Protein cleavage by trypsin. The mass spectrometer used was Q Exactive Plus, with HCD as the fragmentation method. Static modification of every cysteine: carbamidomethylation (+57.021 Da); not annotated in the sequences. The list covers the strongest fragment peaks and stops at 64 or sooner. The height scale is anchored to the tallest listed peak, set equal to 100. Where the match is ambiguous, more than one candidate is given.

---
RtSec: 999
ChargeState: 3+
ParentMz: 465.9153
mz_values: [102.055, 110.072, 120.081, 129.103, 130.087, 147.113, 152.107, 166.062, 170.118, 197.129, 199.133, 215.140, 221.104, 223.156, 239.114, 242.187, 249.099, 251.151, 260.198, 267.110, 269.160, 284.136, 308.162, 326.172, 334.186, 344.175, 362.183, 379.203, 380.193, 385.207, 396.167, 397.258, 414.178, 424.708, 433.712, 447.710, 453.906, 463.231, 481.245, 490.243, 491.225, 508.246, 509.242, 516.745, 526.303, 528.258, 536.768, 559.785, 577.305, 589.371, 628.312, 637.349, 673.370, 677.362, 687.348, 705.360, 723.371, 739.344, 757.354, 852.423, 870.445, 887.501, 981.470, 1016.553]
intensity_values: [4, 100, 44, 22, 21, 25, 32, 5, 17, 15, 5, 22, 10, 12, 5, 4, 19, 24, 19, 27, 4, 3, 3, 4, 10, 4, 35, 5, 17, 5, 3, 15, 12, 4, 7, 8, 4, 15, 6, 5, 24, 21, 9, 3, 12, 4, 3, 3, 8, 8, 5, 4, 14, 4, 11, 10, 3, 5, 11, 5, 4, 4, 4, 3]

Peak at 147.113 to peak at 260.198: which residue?
A difference of 113.085 is observed; it matches leucine or isoleucine (L/I), residue mass 113.084.

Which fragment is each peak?
147.113,y1+ +K
260.198,y2+ +L
397.258,y3+ +H
199.133,y3++
526.303,y4+ +E
673.370,y5+ +F
887.501,y6+ +K[+86.0368]
1016.553,y7+ +E
577.305,y8++ +H
385.207,y8+++
380.193,b3+ +ELH
509.242,b4+ +E
723.371,b5+ +K[+86.0368]
362.183,b5++
870.445,b6+ +F
129.103,y1-H2O+
130.087,y1-NH3+
242.187,y2-H2O+
491.225,b4-H2O+
705.360,b5-H2O+
852.423,b6-H2O+
981.470,b7-H2O+
102.055,a1+
215.140,a2+
481.245,a4+
223.156,internal LH-CO
239.114,internal HE-CO
249.099,internal HE-H2O
251.151,internal LH
267.110,internal HE
396.167,internal FEH-H2O
414.178,internal FEH
628.312,internal HEK[+86.0368]F
110.072,imm H
120.081,imm F

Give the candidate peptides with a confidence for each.
  ELHEK[+86.0368]FEHLK - good